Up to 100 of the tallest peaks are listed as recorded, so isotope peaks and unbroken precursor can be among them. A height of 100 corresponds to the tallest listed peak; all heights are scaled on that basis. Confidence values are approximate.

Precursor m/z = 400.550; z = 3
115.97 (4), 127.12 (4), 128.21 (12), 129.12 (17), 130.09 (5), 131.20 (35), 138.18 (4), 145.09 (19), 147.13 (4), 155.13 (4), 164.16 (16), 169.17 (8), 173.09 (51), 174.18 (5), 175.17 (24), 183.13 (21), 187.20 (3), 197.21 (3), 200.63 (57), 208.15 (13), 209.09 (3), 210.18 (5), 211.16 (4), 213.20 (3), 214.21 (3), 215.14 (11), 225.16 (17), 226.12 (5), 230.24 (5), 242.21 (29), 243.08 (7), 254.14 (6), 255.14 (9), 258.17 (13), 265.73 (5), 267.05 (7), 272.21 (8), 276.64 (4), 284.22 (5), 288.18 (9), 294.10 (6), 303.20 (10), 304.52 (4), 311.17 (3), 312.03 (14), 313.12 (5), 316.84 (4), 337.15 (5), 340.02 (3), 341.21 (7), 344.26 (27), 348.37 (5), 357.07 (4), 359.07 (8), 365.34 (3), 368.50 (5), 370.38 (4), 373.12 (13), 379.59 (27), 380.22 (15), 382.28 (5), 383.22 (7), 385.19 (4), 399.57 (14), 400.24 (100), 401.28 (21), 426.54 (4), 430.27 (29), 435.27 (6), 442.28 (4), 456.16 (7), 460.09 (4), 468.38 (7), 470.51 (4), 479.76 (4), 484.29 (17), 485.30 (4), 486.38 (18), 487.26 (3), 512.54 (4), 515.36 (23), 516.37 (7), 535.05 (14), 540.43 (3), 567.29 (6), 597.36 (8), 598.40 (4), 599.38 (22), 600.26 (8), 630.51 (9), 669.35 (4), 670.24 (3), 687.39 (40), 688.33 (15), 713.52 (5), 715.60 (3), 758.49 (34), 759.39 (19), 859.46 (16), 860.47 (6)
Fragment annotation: 687.39 = y6; 758.49 = y7; 242.21 = b2; 430.27 = y8++; 379.59 = y7++; 344.26 = y6++; 175.17 = y1; 515.36 = y4; 759.39 = y7 isotope; 225.16 = b2-NH3; 859.46 = y8; 688.33 = y6 isotope; 258.17 = y4++; 303.20 = y2; 630.51 = y5; 516.37 = y4 isotope; 341.21 = b3; 860.47 = y8 isotope; 382.28 = y3-H2O; 479.76 = y9++; 669.35 = y6-H2O; 442.28 = b4
Leading candidate: LQVTAGDDPKR
Assignment confidence: 99%
Other candidates: -
PTMs: none
Bond coverage: 8 of 10
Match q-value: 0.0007
Source protein: DNA-directed RNA polymerase subunit alpha (rpoA, B7L0S5)
Position in protein: 16-26
Taxon: Methylorubrum extorquens
Observed mass: 1198.628 Da
Order taken from the database: L1-Q2, D8-P9

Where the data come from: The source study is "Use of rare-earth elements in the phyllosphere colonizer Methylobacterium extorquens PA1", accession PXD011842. Organism of origin: Methylorubrum extorquens PA1. Conditions of this sample: strain: PA1; material: bacterial cells. The digest was prepared with trypsin. Instrument: Orbitrap Fusion, HCD. Expect fragment mass errors of up to 0.5 m/z.